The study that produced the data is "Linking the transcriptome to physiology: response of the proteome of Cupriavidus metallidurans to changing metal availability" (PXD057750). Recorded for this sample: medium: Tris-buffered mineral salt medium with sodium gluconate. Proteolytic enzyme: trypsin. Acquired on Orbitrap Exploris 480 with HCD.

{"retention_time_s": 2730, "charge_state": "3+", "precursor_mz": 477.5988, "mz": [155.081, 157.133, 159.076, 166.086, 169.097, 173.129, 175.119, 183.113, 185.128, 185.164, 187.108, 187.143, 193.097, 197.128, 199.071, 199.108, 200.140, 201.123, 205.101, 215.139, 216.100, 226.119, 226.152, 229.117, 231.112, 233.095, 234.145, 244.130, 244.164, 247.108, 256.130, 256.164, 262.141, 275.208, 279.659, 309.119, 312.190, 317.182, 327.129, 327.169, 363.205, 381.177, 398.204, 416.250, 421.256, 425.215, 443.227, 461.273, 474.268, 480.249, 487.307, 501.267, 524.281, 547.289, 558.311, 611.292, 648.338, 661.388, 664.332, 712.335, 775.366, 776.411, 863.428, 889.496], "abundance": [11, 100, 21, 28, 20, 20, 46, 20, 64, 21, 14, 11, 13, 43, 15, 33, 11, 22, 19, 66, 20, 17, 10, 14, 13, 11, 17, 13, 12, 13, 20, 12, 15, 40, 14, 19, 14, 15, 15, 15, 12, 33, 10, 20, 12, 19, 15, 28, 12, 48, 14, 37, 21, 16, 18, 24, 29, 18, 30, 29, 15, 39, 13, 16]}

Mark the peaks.
187.108  y3-NH3 2+
199.071  b2-NH3
216.100  b2
275.208  y2
327.129  b3-NH3
425.215  b4-H2O
443.227  b4
461.273  y4
524.281  b5-H2O
661.388  y6
776.411  y7
889.496  y8

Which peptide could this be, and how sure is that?
QSQVVIDSIADKK (almost certain)

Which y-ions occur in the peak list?
y2, y4, y6, y7 and y8.

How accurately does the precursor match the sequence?
We calculate m/z 477.5998, so the error is -2.2 ppm.

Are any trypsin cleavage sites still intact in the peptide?
n = 1; after K12.